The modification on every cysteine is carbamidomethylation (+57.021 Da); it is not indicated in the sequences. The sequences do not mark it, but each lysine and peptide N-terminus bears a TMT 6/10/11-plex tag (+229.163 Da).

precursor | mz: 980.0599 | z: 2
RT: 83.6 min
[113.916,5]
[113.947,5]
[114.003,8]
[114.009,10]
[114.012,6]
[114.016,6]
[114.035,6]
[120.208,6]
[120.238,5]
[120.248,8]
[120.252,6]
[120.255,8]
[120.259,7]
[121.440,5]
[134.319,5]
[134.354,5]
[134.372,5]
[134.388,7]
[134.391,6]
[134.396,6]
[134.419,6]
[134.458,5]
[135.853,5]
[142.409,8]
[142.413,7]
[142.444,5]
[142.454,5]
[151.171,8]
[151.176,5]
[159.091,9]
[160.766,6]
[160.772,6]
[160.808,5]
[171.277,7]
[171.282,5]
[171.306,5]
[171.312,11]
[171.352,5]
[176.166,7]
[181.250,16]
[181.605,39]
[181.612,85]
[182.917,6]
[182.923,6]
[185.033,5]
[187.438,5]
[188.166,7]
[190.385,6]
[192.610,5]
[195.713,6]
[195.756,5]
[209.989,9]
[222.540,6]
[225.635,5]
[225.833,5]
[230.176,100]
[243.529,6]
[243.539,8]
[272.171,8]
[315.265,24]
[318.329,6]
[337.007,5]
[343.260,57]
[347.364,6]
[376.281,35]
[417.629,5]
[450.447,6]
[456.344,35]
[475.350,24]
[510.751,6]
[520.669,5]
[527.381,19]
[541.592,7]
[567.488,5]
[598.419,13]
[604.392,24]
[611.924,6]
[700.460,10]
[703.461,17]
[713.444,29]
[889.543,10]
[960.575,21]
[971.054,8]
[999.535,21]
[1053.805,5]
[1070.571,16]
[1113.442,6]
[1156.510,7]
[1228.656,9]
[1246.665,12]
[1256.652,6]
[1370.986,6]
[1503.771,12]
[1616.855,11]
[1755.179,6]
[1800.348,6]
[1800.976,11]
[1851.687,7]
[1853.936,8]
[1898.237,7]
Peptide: IIAADNGDAWVEVK
Confidence in the match: secure
Modified residues: only the fixed ones
Chemical formula: C83[13C]8H145N19[15N]2O26
Monoisotopic mass: 1958.0879 Da
Mass error: +8.9 ppm
Matched intensity: 37%
Cleavages seen: 11 of 13
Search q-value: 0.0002
Taxon: Escherichia coli
Fragment assignments:
376.281	y1 +K
475.350	y2 +V
604.392	y3 +E
703.461	y4 +V
889.543	y5 +W
960.575	y6 +A
1246.665	y9 +NGD
1503.771	y12 +AAD
1616.855	y13 +I
343.260	b1 +I
456.344	b2 +I
527.381	b3 +A
598.419	b4 +A
713.444	b5 +D
999.535	b8 +NGD
1070.571	b9 +A
1256.652	b10 +W
1228.656	y9-H2O
315.265	a1
971.054	p-H2O(2+)
159.091	imm W

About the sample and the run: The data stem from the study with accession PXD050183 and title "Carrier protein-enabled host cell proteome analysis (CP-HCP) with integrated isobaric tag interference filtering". Biological source: Escherichia coli. Experimental condition: strain: DH5-alpha; material: cell lysate digest; medium: LB broth. Cleaved with trypsin. Tandem mass spectra were obtained on Orbitrap Fusion by means of HCD fragmentation.